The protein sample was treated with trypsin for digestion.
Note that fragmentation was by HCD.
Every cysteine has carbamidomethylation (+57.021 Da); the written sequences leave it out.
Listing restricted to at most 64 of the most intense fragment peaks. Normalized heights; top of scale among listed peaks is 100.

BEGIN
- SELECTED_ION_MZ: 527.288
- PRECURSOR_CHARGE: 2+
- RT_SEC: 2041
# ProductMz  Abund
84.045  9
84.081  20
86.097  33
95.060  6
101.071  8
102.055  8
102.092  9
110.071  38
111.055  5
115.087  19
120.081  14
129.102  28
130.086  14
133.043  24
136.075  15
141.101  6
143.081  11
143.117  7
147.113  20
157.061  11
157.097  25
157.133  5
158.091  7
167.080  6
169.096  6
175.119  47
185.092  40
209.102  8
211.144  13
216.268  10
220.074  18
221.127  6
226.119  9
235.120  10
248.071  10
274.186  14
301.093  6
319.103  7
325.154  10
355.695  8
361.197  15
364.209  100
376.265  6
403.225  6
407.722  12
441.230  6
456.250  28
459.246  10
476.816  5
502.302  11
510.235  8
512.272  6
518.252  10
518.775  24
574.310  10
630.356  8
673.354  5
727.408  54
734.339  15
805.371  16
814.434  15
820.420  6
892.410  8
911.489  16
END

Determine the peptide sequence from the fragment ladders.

Given a precursor m/z of 527.288 and a charge of 2+, the neutral mass equals 1052.561 Da.

Here is the y series, read from the C-terminus and starting from water plus a proton (19.018):
y1 175.119: +156.101 = R
y2 274.186: +99.067 = V
y3 403.225: +129.039 = E
y4 502.302: +99.077 = V
y5 630.356: +128.054 = Q
y6 727.408: +97.052 = P
y7 814.434: +87.026 = S
y8 911.489: +97.055 = P
Interval from the last y ion to the full peptide (MH+): 142.08 = perhaps A + A

So far the sequence reads [142.08]PSPQVEVR, with masses in place of the unread parts.

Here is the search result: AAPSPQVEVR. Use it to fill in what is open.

142.08 = AA (calculated 142.074)
The peptide's calculated mass is 1052.561 Da.

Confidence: 99%
Labelled peaks:
| m/z | ion |
|---|---|
| 84.045 | immonium E-H2O |
| 101.071 | immonium Q |
| 102.055 | immonium E |
| 115.087 | a2 |
| 143.081 | b2 |
| 158.091 | y1-NH3 |
| 175.119 | y1 |
| 274.186 | y2 |
| 355.695 | y6-NH3++ |
| 364.209 | y6++ |
| 403.225 | y3 |
| 407.722 | y7++ |
| 456.250 | y8++ |
| 502.302 | y4 |
| 518.775 | parent-NH3++ |
| 630.356 | y5 |
| 727.408 | y6 |
| 814.434 | y7 |
| 911.489 | y8 |